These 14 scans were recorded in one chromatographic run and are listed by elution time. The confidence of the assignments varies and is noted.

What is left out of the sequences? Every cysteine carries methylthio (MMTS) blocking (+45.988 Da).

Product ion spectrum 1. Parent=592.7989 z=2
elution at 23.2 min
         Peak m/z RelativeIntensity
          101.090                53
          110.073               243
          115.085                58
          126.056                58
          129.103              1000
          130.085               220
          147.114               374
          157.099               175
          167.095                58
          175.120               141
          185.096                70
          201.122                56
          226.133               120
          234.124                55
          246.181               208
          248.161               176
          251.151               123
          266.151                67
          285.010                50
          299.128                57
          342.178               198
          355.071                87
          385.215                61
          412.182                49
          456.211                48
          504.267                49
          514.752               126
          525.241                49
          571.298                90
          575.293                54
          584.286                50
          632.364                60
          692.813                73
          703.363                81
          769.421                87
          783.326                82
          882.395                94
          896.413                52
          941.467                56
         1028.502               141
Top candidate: RSSYSTQEVK (likely)
Fragment assignments: 129.103 = y1-H2O; 130.085 = y1-NH3; 147.114 = y1; 226.133 = b2-H2O; 246.181 = y2; 514.752 = y9^2+; 584.286 = prec-NH3^2+; 941.467 = y8; 1028.502 = y9

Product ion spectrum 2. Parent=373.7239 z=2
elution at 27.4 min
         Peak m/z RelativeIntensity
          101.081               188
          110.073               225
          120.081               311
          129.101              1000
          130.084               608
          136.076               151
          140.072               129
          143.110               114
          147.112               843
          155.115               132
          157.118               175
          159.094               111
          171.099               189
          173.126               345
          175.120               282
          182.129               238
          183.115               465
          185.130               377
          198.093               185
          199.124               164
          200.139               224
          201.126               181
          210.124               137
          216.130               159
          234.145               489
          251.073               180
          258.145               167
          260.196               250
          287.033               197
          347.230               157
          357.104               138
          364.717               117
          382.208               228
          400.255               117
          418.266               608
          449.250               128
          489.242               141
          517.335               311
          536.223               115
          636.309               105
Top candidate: SIQASIK (likely)
Fragment assignments: 129.101 = y1-H2O; 130.084 = y1-NH3; 147.112 = y1; 173.126 = a2; 183.115 = b2-H2O; 201.126 = b2; 260.196 = y2; 347.230 = y3; 364.717 = prec-H2O^2+; 382.208 = b4-H2O; 400.255 = y4-H2O; 418.266 = y4

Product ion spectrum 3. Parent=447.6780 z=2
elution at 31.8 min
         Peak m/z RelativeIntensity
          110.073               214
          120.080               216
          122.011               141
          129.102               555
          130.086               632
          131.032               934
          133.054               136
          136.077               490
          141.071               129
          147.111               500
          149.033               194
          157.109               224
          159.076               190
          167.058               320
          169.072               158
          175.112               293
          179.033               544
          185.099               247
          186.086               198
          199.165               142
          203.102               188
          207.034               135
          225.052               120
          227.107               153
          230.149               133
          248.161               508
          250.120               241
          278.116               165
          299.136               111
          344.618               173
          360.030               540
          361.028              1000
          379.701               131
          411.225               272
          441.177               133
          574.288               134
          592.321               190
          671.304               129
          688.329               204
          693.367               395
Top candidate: GCNYYTK (probable)
PTMs: only the fixed ones; Explained intensity: 37%
Fragment assignments: 129.102 = y1-H2O; 130.086 = y1-NH3; 136.077 = imm Y; 147.111 = y1; 179.033 = a2; 230.149 = y2-H2O; 248.161 = y2; 411.225 = y3; 441.177 = internal NYY; 574.288 = y4; 671.304 = y5-NH3; 688.329 = y5

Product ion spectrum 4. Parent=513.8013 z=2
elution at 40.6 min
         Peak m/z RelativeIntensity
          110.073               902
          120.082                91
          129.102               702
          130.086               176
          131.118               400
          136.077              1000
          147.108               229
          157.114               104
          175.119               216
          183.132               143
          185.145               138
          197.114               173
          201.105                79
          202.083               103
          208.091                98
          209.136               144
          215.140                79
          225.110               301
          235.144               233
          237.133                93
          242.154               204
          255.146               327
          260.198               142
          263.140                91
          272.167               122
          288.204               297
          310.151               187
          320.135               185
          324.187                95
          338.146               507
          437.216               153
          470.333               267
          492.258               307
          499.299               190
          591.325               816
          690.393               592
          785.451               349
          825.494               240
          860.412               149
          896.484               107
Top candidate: LQNSNPILK (possible)
Fragment assignments: 129.102 = y1-H2O; 130.086 = y1-NH3; 242.154 = b2; 260.198 = y2; 470.333 = y4; 785.451 = y7; 896.484 = y8-NH3

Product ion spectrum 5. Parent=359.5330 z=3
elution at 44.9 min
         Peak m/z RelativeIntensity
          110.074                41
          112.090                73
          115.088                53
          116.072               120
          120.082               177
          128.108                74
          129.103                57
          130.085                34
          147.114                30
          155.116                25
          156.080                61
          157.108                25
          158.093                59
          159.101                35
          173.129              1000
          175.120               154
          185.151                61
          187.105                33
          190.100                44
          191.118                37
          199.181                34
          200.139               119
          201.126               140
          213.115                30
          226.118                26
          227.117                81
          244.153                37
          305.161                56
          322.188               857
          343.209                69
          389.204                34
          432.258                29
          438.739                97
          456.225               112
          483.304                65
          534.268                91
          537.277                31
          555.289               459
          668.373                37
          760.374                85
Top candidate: SLVSRPDFR (probable)
PTMs: none; Explained intensity: 61%
Fragment assignments: 120.082 = imm F; 157.108 = y1-H2O; 158.093 = y1-NH3; 173.129 = a2; 175.120 = y1; 201.126 = b2; 305.161 = y2-NH3; 322.188 = y2; 343.209 = internal VSR; 389.204 = y6^2+; 438.739 = y7^2+; 534.268 = y4; 760.374 = y6-NH3

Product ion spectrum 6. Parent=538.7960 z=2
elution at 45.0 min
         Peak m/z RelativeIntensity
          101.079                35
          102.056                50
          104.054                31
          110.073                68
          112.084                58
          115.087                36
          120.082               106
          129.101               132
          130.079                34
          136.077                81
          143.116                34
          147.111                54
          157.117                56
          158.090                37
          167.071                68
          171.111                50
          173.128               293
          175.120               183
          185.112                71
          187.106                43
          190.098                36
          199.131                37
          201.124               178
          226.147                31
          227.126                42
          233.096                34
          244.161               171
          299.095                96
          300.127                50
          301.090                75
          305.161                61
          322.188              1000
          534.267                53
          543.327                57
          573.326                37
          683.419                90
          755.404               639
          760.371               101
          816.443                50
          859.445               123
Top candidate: SLVSRPDFR (likely)
Fragment assignments: 120.082 = imm F; 158.090 = y1-NH3; 173.128 = a2; 175.120 = y1; 187.106 = internal VS; 201.124 = b2; 305.161 = y2-NH3; 322.188 = y2; 534.267 = y4; 543.327 = b5; 755.404 = b7; 760.371 = y6-NH3; 859.445 = y7-NH3

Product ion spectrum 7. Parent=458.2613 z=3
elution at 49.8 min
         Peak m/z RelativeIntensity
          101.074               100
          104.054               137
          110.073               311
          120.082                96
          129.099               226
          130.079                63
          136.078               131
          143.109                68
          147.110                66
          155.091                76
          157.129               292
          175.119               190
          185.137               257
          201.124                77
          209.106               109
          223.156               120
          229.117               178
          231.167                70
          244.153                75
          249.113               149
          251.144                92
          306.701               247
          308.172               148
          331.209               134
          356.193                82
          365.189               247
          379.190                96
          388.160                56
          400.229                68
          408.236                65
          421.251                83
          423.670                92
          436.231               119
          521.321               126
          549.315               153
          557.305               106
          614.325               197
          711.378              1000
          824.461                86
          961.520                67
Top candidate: LAVQHIPGPEGVR (confident)
PTMs: none; Explained intensity: 44%
Fragment assignments: 110.073 = imm H; 175.119 = y1; 331.209 = y3; 356.193 = y7^2+; 400.229 = b8-NH3^2+; 436.231 = internal AVQH; 521.321 = a5; 549.315 = b5; 557.305 = y5; 614.325 = y6; 711.378 = y7; 824.461 = y8; 961.520 = y9

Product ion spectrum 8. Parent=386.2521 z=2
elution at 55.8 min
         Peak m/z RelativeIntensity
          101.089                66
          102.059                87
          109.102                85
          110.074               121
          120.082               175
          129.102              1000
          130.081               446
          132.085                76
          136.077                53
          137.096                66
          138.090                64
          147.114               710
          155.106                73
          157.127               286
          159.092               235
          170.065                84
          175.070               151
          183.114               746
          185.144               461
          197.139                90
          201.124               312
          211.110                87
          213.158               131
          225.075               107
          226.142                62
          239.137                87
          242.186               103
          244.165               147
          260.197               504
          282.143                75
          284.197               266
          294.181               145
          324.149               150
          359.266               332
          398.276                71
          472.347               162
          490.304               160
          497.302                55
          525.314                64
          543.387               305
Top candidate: EVALVLK (probable)
PTMs: none; Explained intensity: 46%
Fragment assignments: 129.102 = y1-H2O; 147.114 = y1; 201.124 = a2; 211.110 = b2-H2O; 242.186 = y2-H2O; 260.197 = y2; 282.143 = b3-H2O; 284.197 = internal VAL; 359.266 = y3; 472.347 = y4; 543.387 = y5

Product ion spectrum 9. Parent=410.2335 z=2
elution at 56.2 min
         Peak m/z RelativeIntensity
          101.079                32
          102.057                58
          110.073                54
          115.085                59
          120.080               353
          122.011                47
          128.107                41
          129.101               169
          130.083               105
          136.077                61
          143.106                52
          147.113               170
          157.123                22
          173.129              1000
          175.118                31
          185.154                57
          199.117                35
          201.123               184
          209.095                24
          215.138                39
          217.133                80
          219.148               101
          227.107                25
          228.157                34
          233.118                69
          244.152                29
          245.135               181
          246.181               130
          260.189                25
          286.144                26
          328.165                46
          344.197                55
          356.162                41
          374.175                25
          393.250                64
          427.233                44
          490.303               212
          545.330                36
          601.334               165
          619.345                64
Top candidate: SLEPFVK (probable)
PTMs: none; Explained intensity: 65%
Fragment assignments: 120.080 = imm F; 129.101 = y1-H2O; 147.113 = y1; 173.129 = a2; 201.123 = b2; 246.181 = y2; 344.197 = internal PFV; 356.162 = internal EPF-H2O; 374.175 = internal EPF; 393.250 = y3; 490.303 = y4; 601.334 = y5-H2O; 619.345 = y5

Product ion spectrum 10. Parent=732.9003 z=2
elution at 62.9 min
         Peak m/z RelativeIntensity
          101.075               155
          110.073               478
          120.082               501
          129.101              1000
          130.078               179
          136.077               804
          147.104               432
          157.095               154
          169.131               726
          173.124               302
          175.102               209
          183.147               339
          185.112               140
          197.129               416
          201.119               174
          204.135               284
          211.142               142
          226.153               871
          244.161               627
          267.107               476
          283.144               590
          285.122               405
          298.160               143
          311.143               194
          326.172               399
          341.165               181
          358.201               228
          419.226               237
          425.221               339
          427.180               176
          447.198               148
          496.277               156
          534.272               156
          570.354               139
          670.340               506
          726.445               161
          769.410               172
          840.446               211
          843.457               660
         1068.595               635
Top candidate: TVPVEVAVPAEEPK (probable)
PTMs: none; Explained intensity: 25%
Fragment assignments: 129.101 = y1-H2O; 201.119 = b2; 226.153 = y2-H2O; 244.161 = y2; 670.340 = y6; 769.410 = y7; 840.446 = y8

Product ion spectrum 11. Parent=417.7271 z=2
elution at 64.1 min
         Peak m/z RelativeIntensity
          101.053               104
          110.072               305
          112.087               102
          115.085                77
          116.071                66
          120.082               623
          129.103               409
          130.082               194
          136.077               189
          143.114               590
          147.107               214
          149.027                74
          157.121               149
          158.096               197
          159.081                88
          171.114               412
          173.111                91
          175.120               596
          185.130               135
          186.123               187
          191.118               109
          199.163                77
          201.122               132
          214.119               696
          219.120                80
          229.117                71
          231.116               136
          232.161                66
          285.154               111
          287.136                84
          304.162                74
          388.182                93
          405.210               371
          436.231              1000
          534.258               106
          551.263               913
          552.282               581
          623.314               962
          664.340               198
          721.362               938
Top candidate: IGLDGFGR (probable)
PTMs: none; Explained intensity: 43%
Fragment assignments: 112.087 = imm R-NH3; 120.082 = imm F; 171.114 = b2; 175.120 = y1; 201.122 = internal LD-CO; 229.117 = internal LD; 436.231 = y4; 551.263 = y5; 664.340 = y6; 721.362 = y7

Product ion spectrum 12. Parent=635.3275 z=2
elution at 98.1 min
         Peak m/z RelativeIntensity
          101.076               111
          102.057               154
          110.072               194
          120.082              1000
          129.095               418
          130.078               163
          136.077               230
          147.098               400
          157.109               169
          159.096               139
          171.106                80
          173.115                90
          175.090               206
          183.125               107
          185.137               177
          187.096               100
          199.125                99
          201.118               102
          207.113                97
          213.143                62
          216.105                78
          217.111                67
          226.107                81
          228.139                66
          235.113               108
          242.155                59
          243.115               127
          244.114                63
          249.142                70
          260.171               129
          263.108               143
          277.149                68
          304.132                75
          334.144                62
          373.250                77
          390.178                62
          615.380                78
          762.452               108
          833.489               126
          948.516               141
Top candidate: SSFDAFNQILK (probable)
PTMs: none; Explained intensity: 27%
Fragment assignments: 120.082 = imm F; 304.132 = b3-H2O; 390.178 = internal FNQ; 615.380 = y5; 762.452 = y6; 833.489 = y7; 948.516 = y8

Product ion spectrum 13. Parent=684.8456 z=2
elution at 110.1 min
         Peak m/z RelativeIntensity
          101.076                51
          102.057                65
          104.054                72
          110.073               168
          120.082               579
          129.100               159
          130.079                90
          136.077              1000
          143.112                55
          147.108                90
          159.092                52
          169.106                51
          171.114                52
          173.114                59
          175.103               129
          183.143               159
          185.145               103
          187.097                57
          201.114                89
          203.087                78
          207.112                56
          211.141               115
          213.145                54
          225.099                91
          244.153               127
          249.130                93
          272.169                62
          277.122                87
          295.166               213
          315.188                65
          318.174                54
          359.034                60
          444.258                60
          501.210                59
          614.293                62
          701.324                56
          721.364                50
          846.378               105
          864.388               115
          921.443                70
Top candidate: not identified

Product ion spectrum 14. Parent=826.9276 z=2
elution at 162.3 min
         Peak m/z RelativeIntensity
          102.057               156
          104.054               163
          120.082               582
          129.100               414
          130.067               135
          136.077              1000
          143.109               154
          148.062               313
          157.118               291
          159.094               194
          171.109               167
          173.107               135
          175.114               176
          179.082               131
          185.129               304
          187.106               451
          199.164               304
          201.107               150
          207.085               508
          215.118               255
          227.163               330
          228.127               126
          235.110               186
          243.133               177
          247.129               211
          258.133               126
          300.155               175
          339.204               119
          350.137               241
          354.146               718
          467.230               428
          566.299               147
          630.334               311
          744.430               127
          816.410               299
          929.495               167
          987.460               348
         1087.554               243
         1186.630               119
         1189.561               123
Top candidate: LIIEQFLEAYADVE (possible)
Fragment assignments: 120.082 = imm F; 136.077 = imm Y; 148.062 = y1; 247.129 = y2; 350.137 = internal YAD; 744.430 = b6

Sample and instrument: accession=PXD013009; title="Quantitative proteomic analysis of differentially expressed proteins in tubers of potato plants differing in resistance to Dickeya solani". The analysed material came from Solanum tuberosum. Sample details: material: tuber tissue. Protein cleavage by trypsin. Which instrument? Q Exactive.